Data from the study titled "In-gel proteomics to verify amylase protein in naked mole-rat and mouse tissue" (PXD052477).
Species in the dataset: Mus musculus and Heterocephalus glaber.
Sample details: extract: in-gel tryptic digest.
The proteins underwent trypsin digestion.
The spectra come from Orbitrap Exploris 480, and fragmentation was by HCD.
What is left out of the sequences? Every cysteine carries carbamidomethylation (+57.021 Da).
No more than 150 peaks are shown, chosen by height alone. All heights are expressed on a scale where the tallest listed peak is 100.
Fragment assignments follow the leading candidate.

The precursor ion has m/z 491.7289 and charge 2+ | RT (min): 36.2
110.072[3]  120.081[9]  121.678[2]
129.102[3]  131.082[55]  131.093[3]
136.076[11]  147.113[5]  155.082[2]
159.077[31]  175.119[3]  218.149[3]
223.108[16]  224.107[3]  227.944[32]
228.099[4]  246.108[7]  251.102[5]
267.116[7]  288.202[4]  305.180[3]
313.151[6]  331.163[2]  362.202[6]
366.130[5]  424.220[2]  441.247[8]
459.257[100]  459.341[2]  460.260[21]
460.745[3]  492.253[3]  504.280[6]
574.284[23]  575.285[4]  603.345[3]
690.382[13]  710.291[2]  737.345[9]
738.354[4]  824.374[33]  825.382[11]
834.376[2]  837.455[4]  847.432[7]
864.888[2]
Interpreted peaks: 129.102 = y1-H2O, 131.082 = a2, 136.076 = immonium Y, 147.113 = y1, 155.082 = int(PG), 159.077 = b2, 218.149 = y2, 223.108 = int(SY-CO), 228.099 = b3-H2O, 246.108 = b3, 251.102 = int(SY), 305.180 = y3, 313.151 = int(PGSA), 362.202 = y4, 366.130 = int(SYD), 441.247 = y5-H2O, 459.257 = y5, 460.260 = y5 iso1, 574.284 = y6, 575.285 = y6 iso1, 737.345 = y7, 738.354 = y7 iso1, 824.374 = y8, 825.382 = y8 iso1
Putative peptide: SASYDPGSAK
Estimated probability: 99%
PTMs: none | Monoisotopic mass: 981.4403 Da | Bonds covered: 8 of 9 | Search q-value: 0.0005 | Observed mass: 981.443 Da | Peptide ends: one end was not made by the enzyme | Order not fixed by the main ion series: S1-A2